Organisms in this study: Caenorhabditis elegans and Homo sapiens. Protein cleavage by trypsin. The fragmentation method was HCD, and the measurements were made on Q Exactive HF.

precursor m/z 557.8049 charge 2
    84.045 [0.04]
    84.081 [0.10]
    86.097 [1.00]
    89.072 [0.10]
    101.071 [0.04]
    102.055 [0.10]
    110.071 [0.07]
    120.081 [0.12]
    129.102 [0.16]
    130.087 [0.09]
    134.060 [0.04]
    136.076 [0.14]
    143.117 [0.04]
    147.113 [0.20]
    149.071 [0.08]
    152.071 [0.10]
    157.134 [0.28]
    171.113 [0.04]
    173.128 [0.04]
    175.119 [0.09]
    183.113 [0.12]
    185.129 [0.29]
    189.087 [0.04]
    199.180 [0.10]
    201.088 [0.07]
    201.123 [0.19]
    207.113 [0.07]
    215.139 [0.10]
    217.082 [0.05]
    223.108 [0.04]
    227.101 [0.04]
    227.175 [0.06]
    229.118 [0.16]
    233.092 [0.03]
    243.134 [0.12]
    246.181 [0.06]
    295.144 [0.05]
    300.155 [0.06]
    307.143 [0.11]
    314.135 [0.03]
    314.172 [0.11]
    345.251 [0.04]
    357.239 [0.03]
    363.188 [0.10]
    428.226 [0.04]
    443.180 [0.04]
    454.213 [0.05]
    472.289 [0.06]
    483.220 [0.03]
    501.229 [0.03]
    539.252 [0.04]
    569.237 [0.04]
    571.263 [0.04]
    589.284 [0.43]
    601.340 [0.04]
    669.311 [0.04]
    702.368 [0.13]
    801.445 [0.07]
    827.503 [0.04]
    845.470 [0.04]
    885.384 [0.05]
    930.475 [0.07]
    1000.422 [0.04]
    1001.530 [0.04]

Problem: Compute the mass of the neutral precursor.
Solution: 1113.595 Da. Working: subtract the proton mass 1.00728 from the m/z, then multiply by 2.

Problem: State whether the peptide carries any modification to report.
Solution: Negative.

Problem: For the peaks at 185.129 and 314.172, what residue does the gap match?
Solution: They sit 129.043 apart, and that matches glutamate (E) (residue mass 129.043).

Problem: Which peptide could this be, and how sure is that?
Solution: LAEVLPESEK, 99%

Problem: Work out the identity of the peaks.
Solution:
* 84.05 = imm(E-H2O)
* 84.08 = imm(K-NH3)
* 86.10 = imm(L/I)
* 102.06 = imm(E)
* 129.10 = y(1)-H2O
* 130.09 = y(1)-NH3
* 147.11 = y(1)
* 157.13 = a(2)
* 185.13 = b(2)
* 189.09 = ES-CO internal
* 201.09 = AE internal
* 201.12 = EV-CO internal
* 217.08 = ES internal
* 227.10 = PE internal
* 229.12 = EV internal
* 295.14 = y(5)^2
* 300.16 = AEV internal
* 314.14 = PES internal
* 314.17 = b(3)
* 363.19 = y(3)
* 443.18 = PESE internal
* 589.28 = y(5)
* 702.37 = y(6)
* 930.48 = y(8)

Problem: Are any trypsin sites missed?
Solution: Zero missed sites.

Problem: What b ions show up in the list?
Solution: b2 and b3.

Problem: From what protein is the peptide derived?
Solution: Uncharacterized protein (CELE_F53G12.8, O01800, Caenorhabditis elegans), residues 106 to 115.